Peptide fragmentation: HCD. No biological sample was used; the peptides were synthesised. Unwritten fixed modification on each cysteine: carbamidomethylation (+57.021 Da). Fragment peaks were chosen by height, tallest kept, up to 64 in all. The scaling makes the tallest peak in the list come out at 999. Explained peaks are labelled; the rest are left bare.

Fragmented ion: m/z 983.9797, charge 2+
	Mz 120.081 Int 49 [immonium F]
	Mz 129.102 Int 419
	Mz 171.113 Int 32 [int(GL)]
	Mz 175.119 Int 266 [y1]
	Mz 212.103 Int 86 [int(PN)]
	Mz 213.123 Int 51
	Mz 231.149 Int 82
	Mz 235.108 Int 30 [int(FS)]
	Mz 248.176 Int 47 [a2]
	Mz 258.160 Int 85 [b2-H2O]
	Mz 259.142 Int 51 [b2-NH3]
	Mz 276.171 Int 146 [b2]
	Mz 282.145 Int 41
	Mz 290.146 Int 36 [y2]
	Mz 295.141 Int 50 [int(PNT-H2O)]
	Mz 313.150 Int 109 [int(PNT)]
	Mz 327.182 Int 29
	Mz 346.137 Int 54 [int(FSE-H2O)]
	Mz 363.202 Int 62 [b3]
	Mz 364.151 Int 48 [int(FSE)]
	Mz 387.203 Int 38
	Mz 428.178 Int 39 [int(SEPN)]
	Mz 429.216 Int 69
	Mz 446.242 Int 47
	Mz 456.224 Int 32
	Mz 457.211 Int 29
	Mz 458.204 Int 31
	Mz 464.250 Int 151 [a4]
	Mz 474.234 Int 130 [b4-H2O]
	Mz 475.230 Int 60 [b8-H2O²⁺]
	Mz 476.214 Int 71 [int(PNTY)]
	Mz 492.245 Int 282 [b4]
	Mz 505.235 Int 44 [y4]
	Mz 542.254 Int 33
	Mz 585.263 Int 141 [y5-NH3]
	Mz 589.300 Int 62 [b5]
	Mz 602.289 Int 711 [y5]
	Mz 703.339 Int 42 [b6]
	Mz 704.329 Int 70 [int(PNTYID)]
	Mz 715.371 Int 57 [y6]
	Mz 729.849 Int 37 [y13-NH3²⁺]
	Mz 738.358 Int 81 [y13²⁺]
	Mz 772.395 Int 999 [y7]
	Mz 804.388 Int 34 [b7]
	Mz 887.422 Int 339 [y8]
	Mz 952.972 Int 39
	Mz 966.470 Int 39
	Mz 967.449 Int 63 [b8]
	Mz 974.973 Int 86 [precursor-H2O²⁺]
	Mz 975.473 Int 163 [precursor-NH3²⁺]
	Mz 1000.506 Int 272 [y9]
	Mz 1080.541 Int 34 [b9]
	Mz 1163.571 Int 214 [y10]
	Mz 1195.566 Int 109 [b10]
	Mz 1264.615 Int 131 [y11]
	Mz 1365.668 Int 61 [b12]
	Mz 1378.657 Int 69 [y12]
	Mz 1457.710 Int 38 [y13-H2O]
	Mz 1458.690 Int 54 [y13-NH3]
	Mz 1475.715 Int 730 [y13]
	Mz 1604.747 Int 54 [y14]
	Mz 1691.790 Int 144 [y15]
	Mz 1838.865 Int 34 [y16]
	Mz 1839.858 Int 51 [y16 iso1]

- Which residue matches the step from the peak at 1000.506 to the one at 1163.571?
  A gap of 163.065 fits tyrosine (Y), residue mass 163.063.

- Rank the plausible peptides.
  KFSEPNTYIDGLPSQDR (99%)

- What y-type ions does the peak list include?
  y1, y2, y4, y5, y6, y7, y8, y9, y10, y11, y12, y13, y14, y15 and y16.

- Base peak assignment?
  The ion at m/z 772.395 is y7, corresponding to the last 7 residues (GLPSQDR), charge 1+.

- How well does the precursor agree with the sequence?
  The calculated m/z is 983.9789, so the error is +0.8 ppm.